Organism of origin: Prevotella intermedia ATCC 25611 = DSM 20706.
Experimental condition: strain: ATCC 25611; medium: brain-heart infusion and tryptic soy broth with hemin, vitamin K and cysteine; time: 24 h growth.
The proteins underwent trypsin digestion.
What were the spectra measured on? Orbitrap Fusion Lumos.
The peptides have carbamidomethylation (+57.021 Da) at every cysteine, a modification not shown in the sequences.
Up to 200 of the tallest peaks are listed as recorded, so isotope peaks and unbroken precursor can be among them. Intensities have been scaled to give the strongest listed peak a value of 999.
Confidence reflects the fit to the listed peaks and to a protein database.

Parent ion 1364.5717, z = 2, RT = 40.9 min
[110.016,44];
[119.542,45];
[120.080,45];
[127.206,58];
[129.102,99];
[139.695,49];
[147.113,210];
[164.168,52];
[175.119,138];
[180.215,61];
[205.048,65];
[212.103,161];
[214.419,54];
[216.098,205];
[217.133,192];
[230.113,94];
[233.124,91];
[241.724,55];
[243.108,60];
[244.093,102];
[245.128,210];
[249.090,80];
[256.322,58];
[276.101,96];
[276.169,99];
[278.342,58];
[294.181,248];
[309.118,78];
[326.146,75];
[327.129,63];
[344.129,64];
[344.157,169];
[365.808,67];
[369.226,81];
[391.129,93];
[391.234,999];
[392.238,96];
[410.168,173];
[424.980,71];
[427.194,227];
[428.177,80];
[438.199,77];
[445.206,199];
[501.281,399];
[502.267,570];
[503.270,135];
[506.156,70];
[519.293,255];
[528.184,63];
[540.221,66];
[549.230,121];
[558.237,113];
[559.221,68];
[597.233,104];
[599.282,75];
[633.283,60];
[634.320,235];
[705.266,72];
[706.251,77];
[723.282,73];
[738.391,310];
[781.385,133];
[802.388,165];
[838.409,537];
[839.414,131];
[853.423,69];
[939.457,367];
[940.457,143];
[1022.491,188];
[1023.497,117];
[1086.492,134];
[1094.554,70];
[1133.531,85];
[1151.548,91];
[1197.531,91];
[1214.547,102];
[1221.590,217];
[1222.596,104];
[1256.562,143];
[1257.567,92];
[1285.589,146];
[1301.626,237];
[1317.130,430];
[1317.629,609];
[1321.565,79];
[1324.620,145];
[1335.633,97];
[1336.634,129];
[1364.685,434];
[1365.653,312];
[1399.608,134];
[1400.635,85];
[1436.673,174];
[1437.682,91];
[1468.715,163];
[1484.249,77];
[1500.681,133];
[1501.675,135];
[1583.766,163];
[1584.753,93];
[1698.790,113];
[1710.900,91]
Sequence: TNQTMM[+15.9949]QDDFTNAQM[+15.9949]TGFDQPFK [firm, 98%]
Modified residues: oxidation on M6 and oxidation on M15 | Elemental formula: C114H170N30O42S3 | Calculated mass: 2727.1251 Da | Share of listed intensity explained: 60% | Observed mass: 2727.129 Da | Order not fixed by the main ion series: T1-N2, M5-M6, Q7-F10, T11-N12
Peak identities: 147.113 is y1 +K | 294.181 is y2 +F | 391.234 is y3 +P | 519.293 is y4 +Q | 634.320 is y5 +D | 781.385 is y6 +F | 838.409 is y7 +G | 939.457 is y8 +T | 1086.492 is y9 +M[+15.9949] | 1214.547 is y10 +Q | 1285.589 is y11 +A | 1500.681 is y13 +TN | 216.098 is b2 +TN | 344.157 is b3 +Q | 445.206 is b4 +T | 723.282 is b6 +MM[+15.9949] | 129.102 is y1-H2O | 276.169 is y2-H2O | 501.281 is y4-H2O | 502.267 is y4-NH3 | 1022.491 is y9-CH4SO | 1197.531 is y10-NH3 | 1221.590 is y11-CH4SO | 1335.633 is y12-CH4SO | 1436.673 is y13-CH4SO | 326.146 is b3-H2O | 327.129 is b3-NH3 | 427.194 is b4-H2O | 428.177 is b4-NH3 | 558.237 is b5-H2O | 559.221 is b5-NH3 | 705.266 is b6-H2O | 706.251 is b6-NH3 | 212.103 is QT-H2O internal | 217.133 is PF-CO internal | 230.113 is QT internal | 243.108 is NQ internal | 244.093 is QD internal | 245.128 is PF internal | 249.090 is M[+15.9949]T internal | 276.101 is M[+15.9949]Q internal | 391.129 is M[+15.9949]QD internal | 506.156 is M[+15.9949]QDD internal | 120.080 is imm. F | 392.238 is y3 isotope | 503.270 is y4-NH3 isotope | 839.414 is y7 isotope | 940.457 is y8 isotope | 1023.497 is y9-CH4SO isotope | 1222.596 is y11-CH4SO isotope | 1336.634 is y12-CH4SO isotope | 1437.682 is y13-CH4SO isotope | 1501.675 is y13 isotope